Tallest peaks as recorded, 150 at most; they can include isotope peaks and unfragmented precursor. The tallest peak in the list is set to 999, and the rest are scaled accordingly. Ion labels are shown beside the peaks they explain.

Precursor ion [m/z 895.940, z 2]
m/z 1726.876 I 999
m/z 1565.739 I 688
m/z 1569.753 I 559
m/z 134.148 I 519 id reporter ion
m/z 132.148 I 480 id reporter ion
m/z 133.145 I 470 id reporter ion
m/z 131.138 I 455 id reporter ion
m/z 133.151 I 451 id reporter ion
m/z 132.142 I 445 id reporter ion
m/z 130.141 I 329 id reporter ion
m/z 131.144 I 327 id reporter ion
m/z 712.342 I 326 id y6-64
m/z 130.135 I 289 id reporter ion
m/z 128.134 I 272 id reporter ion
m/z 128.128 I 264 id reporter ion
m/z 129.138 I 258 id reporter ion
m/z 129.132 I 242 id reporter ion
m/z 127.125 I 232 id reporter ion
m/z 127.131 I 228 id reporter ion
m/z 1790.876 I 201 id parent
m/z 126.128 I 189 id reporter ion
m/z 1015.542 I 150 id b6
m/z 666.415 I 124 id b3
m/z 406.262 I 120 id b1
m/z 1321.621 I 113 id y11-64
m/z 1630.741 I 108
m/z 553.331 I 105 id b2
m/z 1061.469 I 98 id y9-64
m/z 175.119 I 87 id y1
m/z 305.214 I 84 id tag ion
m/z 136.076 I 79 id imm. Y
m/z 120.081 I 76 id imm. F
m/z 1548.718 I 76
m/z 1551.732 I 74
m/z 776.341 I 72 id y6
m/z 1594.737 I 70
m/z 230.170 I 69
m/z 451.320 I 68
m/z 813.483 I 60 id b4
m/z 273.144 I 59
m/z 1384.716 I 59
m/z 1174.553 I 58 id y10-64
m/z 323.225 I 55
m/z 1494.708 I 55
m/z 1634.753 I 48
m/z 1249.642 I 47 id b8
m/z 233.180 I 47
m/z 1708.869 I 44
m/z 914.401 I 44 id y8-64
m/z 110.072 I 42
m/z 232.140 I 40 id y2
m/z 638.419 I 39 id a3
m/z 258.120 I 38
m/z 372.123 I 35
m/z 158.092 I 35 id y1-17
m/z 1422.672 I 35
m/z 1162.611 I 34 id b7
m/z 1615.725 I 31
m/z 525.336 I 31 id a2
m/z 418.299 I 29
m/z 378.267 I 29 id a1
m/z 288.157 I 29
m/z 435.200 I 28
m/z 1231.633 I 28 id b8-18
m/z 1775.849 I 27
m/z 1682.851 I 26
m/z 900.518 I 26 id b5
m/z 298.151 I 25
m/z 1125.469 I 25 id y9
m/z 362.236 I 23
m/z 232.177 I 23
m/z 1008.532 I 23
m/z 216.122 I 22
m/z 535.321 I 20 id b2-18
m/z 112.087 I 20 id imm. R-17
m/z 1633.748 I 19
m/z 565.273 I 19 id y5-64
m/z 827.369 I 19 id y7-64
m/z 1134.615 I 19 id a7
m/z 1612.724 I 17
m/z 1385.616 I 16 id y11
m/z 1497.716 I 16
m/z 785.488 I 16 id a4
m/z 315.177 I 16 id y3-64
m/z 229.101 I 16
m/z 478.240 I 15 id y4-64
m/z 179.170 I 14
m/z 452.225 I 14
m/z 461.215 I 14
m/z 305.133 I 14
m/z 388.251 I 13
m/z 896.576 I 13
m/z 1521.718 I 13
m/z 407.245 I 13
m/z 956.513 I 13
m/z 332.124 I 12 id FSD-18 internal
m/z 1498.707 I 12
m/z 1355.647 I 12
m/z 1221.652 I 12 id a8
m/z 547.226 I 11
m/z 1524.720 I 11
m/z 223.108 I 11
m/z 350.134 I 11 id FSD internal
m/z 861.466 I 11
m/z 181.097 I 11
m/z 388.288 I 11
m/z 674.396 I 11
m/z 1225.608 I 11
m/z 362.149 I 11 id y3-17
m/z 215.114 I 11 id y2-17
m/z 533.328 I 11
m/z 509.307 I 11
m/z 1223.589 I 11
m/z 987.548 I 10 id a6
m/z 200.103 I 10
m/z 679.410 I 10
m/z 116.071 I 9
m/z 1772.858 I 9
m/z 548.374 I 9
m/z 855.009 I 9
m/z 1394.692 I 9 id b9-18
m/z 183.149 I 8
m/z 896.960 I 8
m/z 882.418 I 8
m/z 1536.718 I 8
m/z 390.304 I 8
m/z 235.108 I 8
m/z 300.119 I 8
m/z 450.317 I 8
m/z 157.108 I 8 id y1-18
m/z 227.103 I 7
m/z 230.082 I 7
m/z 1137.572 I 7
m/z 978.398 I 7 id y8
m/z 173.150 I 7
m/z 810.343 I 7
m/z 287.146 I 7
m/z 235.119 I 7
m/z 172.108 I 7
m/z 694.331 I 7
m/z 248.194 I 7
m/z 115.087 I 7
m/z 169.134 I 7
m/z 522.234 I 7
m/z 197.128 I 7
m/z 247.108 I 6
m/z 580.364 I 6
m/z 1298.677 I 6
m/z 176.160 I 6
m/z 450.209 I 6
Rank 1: [TMTpro]-TFIFSDFSYM[Oxidation]GR
Confidence: 0.99
Other candidates: none close
Molecular formula: C77[13C]7H120N16[15N]2O23S; Cleavages seen: 10 of 11; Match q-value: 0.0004; Species: Python bivittatus; Measured neutral mass: 1789.865 Da

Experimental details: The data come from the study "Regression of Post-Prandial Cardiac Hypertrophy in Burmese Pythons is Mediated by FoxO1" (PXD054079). Organism(s): Python bivittatus. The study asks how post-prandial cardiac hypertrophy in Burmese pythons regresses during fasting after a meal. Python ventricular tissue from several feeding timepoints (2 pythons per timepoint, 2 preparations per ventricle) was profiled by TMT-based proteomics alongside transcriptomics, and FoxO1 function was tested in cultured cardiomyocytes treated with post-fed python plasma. Sample details: material: heart ventricle tissue; mixed: pooled feeding timepoints (TMT multiplex). Protein digestion was performed with trypsin. The spectra were recorded on Q Exactive HF-X. Processing: isotope clusters collapsed and converted to charge 1; other peaks left as measured.